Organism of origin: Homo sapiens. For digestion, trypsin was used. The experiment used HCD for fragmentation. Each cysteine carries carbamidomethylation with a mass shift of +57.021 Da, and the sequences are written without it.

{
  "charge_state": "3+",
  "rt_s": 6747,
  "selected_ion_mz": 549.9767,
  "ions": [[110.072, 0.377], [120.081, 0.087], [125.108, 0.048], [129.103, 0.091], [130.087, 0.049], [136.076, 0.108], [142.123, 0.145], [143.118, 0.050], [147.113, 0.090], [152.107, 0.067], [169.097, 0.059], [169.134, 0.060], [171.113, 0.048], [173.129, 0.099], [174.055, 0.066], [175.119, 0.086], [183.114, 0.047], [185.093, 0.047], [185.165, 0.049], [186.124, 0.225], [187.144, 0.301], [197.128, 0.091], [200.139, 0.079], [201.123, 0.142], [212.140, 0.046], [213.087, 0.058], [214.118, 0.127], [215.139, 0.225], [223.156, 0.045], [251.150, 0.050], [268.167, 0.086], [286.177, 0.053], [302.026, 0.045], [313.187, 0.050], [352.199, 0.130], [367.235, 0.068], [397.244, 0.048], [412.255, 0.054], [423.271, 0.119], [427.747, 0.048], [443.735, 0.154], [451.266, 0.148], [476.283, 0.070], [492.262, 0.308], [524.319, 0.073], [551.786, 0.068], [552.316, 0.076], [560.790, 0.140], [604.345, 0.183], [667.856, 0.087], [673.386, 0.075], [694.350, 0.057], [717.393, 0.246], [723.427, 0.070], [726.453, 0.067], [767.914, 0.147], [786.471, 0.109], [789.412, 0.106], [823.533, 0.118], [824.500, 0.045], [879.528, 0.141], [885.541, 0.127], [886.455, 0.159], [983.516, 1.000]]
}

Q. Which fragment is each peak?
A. 175.119 y1, 476.283 y4, 789.412 y7, 886.455 y8, 443.735 y8^2+, 983.516 y9, 492.262 y9^2+, 560.790 y10^2+, 667.856 y12^2+, 717.393 y13^2+, 767.914 y14^2+, 215.139 b2, 186.124 y3-18^2+, 551.786 y10-18^2+, 197.128 b2-18, 397.244 b4-18, 187.144 a2, 173.129 int. TV-28, 183.114 int. TV-18, 201.123 int. TV, 223.156 int. LH-28, 251.150 int. LH, 352.199 int. TLH, 451.266 int. VTLH, 110.072 imm H

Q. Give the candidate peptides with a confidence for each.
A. LTVTLHPPPTDSTLR
Certainty: very strong
Could also be: n/a

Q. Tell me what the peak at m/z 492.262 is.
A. mz=492.262; ion=y9^2+; description=the last 9 residues (PPPTDSTLR), charge 2+

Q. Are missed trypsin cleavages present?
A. Missed sites: 0.